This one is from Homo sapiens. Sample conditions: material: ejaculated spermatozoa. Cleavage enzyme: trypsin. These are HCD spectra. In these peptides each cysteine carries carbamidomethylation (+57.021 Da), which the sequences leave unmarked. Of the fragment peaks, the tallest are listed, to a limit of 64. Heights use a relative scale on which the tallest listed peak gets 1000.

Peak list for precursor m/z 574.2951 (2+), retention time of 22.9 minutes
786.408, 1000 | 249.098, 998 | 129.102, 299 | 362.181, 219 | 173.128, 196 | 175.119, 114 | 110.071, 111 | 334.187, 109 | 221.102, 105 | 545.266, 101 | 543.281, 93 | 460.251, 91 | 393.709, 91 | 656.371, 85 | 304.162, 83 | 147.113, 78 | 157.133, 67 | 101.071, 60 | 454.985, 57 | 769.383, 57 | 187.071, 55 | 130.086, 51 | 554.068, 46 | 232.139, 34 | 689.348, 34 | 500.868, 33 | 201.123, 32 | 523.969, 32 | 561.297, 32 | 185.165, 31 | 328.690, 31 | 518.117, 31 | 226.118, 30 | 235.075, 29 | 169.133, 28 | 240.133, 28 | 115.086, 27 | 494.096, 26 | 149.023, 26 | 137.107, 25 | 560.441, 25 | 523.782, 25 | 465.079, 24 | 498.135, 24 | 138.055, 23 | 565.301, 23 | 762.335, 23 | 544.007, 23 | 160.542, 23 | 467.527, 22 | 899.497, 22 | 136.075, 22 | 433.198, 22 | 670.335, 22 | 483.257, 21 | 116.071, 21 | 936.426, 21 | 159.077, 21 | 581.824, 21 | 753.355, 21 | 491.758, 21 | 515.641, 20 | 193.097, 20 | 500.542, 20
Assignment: (-17.03)-QHIPQKEER (prob. 99%)
PTMs: cyclisation to pyroglutamate on the N-terminus
Molecular formula: C49H78N16O16
Matched intensity: 61%
Bonds covered: 7 of 8
Organism: Homo sapiens
Precursor neutral mass: 1146.576 Da
Annotation: y1 = 175.119, y2 = 304.162, y3 = 433.198, y4 = 561.297, y5 = 689.348, y6 = 786.408, y6^2+ = 393.709, y7 = 899.497, b2 = 249.098, b3 = 362.181, y4-H2O = 543.281, y6-NH3 = 769.383, a2 = 221.102, a3 = 334.187, internal-PQ = 226.118, internal-PQKE = 483.257, imm. Q = 101.071, imm. H = 110.071